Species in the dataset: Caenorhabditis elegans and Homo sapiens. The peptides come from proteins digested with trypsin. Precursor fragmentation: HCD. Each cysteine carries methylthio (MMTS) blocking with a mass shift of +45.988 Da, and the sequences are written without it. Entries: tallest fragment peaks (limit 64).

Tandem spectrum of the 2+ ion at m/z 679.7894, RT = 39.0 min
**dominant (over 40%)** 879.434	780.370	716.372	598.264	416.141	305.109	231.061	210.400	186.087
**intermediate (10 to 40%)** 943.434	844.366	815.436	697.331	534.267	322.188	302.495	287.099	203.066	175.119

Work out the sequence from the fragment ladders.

The precursor at m/z 679.7894, charge 2+, has a neutral mass of 1357.564 Da.

y series (read from the C-terminus; start 19.018, water plus a proton):
y1 175.119: +156.101 = R
y2 322.188: +147.069 = F
y4 598.264: +276.076 = tentatively E + M(+15.99), order unknown
y5 697.331: +99.067 = V
y6 844.366: +147.035 = M(+15.99)
y7 943.434: +99.068 = V
Mass difference, last y ion to MH+: 415.14 = residues left unassigned

b series, N-terminal end first, starting from the mass of a proton (1.007):
b2 231.061: +230.054 = perhaps D + D
b4 416.141: +185.080 = tentatively A + N, or G + Q, order unknown

Result: [230.054][185.080]VM(ox)V[276.076]FR, incomplete where a mass is shown.

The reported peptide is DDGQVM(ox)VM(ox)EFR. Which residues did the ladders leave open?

230.054: DD, 230.054 by calculation
185.080: GQ, 185.080 by calculation
276.076: M(ox)E, 276.078 by calculation
Its calculated mass is 1357.564 Da, and the precursor gives 1357.564.

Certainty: 99%
Peak identities: {"175.119": "y1", "186.087": "int. GQ", "203.066": "a2", "231.061": "b2", "322.188": "y2", "416.141": "b4", "534.267": "y4-CH4SO", "598.264": "y4", "697.331": "y5", "780.370": "y6-CH4SO", "844.366": "y6", "879.434": "y7-CH4SO", "943.434": "y7"}